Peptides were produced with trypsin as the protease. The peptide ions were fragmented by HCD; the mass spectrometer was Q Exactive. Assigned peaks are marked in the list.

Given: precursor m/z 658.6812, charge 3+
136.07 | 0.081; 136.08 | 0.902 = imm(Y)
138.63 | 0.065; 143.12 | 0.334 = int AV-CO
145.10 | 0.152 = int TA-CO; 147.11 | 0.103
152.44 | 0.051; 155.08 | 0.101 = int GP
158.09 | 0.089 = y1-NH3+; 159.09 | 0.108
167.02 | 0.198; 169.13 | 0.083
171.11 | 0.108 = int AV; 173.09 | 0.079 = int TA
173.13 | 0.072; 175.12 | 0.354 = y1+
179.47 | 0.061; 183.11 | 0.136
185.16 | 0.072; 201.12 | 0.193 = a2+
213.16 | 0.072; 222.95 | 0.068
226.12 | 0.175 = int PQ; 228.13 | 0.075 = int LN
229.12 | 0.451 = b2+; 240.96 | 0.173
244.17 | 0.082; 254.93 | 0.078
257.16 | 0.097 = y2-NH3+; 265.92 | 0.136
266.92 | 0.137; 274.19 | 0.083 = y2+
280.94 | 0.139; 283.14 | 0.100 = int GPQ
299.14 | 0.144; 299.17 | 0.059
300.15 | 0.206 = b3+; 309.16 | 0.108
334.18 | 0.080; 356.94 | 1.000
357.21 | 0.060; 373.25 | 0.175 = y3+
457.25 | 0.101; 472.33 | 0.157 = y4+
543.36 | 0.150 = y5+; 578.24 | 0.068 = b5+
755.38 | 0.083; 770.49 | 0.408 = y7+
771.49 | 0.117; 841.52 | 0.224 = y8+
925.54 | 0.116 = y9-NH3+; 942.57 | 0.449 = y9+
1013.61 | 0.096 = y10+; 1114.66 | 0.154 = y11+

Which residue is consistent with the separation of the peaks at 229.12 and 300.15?
The residue mass of alanine (A) is 71.04, which matches the gap of 71.03.

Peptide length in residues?
Number of residues: 19.

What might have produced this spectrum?
1. IDAYDGPQTATALNAVVVR | 99%

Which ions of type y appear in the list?
y1, y2, y3, y4, y5, y7, y8, y9, y10 and y11.

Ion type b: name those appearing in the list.
b2, b3 and b5.